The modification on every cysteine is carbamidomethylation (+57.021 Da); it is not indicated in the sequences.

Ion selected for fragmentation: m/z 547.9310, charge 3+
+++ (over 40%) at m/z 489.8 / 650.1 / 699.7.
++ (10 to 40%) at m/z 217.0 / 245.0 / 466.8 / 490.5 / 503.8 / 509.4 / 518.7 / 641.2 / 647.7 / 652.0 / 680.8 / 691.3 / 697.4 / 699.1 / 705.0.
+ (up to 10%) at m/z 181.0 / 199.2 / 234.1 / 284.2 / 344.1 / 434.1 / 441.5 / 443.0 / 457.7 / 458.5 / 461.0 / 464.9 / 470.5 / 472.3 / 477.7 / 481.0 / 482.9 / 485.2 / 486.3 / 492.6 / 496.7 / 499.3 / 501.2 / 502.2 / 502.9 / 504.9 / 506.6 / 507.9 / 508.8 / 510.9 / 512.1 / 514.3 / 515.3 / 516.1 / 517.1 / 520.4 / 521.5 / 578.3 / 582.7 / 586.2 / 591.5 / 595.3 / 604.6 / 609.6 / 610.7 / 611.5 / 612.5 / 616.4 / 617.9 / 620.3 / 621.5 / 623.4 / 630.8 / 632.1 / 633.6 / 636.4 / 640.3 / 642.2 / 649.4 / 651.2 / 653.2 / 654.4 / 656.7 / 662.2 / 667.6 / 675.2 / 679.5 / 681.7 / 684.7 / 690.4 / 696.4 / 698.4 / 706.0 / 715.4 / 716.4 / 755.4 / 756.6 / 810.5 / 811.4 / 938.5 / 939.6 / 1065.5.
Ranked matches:
1) DEVGSKFMQKEESK (very high, 99%)
Modified residues: none | Chemical formula: C69H112N18O26S | Monoisotopic mass: 1640.7716 Da | Precursor error: -0.3 ppm | Share of listed intensity explained: 37% | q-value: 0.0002
Peak assignments: 234.1 [y2], 620.3 [y5], 621.5 [y10(2+)], 650.1 [y11(2+)], 699.7 [y12(2+)], 466.8 [y12(3+)], 245.0 [b2], 344.1 [b3], 616.4 [b6], 705.0 [b12(2+)], 217.0 [a2 or y2-NH3], 641.2 [y11-H2O(2+) or y11-NH3(2+)]

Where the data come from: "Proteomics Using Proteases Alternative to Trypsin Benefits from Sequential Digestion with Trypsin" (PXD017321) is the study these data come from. Sample source (organism): Schizosaccharomyces pombe OY26. Sample details: strain: oy26; material: whole cell lysate; extract: in-gel digest with AspN. Protease used: Asp-N. The spectra come from LTQ Orbitrap Elite, and fragmentation was by CID. The fragment scans are low resolution (about ±0.5 m/z).